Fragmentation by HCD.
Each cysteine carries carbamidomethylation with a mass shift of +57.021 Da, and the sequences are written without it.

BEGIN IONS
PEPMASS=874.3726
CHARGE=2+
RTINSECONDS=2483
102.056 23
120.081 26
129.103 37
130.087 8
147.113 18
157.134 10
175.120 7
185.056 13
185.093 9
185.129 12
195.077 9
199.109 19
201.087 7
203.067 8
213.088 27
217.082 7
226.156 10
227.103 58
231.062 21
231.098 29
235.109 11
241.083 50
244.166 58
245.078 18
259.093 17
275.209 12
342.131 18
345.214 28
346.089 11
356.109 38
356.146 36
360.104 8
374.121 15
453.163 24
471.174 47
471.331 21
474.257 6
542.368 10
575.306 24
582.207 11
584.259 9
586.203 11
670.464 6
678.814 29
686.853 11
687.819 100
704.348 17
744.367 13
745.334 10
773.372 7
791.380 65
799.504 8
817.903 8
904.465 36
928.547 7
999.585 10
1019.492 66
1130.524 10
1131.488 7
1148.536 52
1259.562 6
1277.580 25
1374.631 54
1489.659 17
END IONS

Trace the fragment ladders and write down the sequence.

For precursor m/z 874.3726 and charge 2+: neutral mass 1746.731 Da.

y ladder (C-terminus first), start = water + proton (19.018):
y1 147.113: +128.095 = K
y2 244.166: +97.053 = P
y3 345.214: +101.048 = T
y4 474.257: +129.043 = E
y5 575.306: +101.049 = T
y6 704.348: +129.042 = E
y7 791.380: +87.032 = S
y8 904.465: +113.085 = L/I
y9 1019.492: +115.027 = D
y10 1148.536: +129.044 = E
y11 1277.580: +129.044 = E
y12 1374.631: +97.051 = P
y13 1489.659: +115.028 = D
Intact peptide (MH+) less the final y ion: 258.08 = maybe E + E

b series, N-terminal residue first, counted from a proton (1.007):
b2 259.093: +258.086 = maybe E + E
b3 374.121: +115.028 = D
b4 471.174: +97.053 = P

What the steps support is <gap 258.086>DPEEDLSETETPK; they leave the rest open. L is written for L/I.

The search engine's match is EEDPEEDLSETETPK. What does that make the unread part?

The gap of 258.086 is EE, calculated 258.085.
Total: 1746.732 Da calculated, 1746.731 Da from the precursor.

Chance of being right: 0.99
Ions assigned: a1 (102.056) | y1-H2O (129.103) | y1-NH3 (130.087) | y1 (147.113) | internal DP-CO (185.093) | internal TP (199.109) | internal DP (213.088) | internal SE (217.082) | y2-H2O (226.156) | internal PE (227.103) | a2 (231.098) | b2-H2O (241.083) | y2 (244.166) | internal ED (245.078) | b2 (259.093) | internal EDP (342.131) | y3 (345.214) | b3-H2O (356.109) | internal PEE (356.146) | b3 (374.121) | b4-H2O (453.163) | b4 (471.174) | y4 (474.257) | y5 (575.306) | b5-H2O (582.207) | internal PEEDL (584.259) | y12-H2O++ (678.814) | y12++ (687.819) | y6 (704.348) | y13++ (745.334) | y7-H2O (773.372) | y7 (791.380) | y8 (904.465) | y9 (1019.492) | y10-H2O (1130.524) | y10 (1148.536) | y11-H2O (1259.562) | y11 (1277.580) | y12 (1374.631) | y13 (1489.659)